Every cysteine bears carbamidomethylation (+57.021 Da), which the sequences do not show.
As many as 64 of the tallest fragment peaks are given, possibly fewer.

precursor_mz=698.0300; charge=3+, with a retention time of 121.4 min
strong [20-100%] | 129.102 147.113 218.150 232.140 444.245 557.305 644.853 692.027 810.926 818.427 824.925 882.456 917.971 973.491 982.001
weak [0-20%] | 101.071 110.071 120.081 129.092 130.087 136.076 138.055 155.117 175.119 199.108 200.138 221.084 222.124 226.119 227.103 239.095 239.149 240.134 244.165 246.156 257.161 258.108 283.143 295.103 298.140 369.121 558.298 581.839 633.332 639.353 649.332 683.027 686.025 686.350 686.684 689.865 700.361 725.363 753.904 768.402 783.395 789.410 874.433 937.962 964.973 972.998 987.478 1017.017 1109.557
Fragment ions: 101.071: immonium Q, 120.081: b2-H2O++, 175.119: y1+, 199.108: internal TP, 226.119: internal PQ, 227.103: internal PE, 232.140: y2+, 239.149: b2-H2O+, 240.134: b2-NH3+, 257.161: b2+, 258.108: internal QE, 557.305: y5+, 633.332: y11++, 686.350: y6+, 692.027: prec-NH3+++, 753.904: y13++, 783.395: y7+, 818.427: y14++, 882.456: y15++, 917.971: y16++, 972.998: y17-H2O++, 973.491: y17-NH3++, 982.001: y17++, 1109.557: y10+
Plausible peptides:
1) KQAQEQLRPQTPEPVEGR at M+1 (85%)
PTMs: none
Formula: C88H147N29O30
Share of listed intensity explained: 45%
Protein match: Radial spoke head protein 3 homolog (RSPH3, Q86UC2)
Residues: 233-250
Neutral mass: 2091.068 Da (M+1 peak)
Residues whose order the peaks leave open: Q6-L7, P9-T11, P14-E16

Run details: Organism: Homo sapiens. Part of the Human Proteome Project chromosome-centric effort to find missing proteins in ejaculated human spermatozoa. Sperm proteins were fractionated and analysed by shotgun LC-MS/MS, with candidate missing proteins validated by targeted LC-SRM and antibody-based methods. The sample: material: ejaculated spermatozoa. For digestion, trypsin was used. Fragmentation = HCD.